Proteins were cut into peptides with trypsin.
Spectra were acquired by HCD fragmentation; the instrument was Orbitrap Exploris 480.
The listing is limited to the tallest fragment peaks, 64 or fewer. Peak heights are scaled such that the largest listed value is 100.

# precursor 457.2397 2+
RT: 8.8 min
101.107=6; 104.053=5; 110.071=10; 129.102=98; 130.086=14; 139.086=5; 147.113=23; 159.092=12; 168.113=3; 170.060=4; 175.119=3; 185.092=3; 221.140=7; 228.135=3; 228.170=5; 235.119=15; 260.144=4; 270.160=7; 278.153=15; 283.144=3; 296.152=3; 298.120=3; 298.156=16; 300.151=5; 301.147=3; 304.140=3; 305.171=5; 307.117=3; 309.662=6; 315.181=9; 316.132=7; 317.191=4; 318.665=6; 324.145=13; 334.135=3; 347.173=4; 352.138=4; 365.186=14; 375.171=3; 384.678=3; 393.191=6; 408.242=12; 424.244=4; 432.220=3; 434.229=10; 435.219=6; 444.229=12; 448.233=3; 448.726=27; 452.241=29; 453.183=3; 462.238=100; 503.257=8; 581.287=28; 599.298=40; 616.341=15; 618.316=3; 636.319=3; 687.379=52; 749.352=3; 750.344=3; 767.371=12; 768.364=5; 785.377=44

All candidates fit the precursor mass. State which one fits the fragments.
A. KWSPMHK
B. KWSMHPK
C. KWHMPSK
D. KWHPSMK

D
b and y ions matched in the spectrum: 7 for A, 7 for B, 9 for C and 13 for D.

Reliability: confident
Interpreted peaks:
101.107 → a1
104.053 → imm M
110.071 → imm H
129.102 → y1-18
130.086 → y1-17
147.113 → y1
159.092 → imm W
185.092 → int(PS)
235.119 → int(HP)
260.144 → y2-18
278.153 → y2
296.152 → int(WH-28)
298.120 → int(PSM-18)
298.156 → b2-17
300.151 → y5^2+
309.662 → b5-18^2+
315.181 → b2
316.132 → int(PSM)
318.665 → b5^2+
324.145 → int(WH)
347.173 → y3-18
365.186 → y3
384.678 → y6-17^2+
393.191 → y6^2+
424.244 → a3
434.229 → b3-18
444.229 → y4-18
448.233 → parent-18^2+
448.726 → parent-17^2+
452.241 → b3
462.238 → y4
581.287 → y5-18
599.298 → y5
618.316 → b5-18
636.319 → b5
749.352 → b6-18
750.344 → b6-17
767.371 → b6
785.377 → y6
Likely also present: VKALADAAR (2+), giving y1 175.119, b2 228.170, y3 317.191, y4 432.220, y5 503.257, y6 616.341, y7 687.379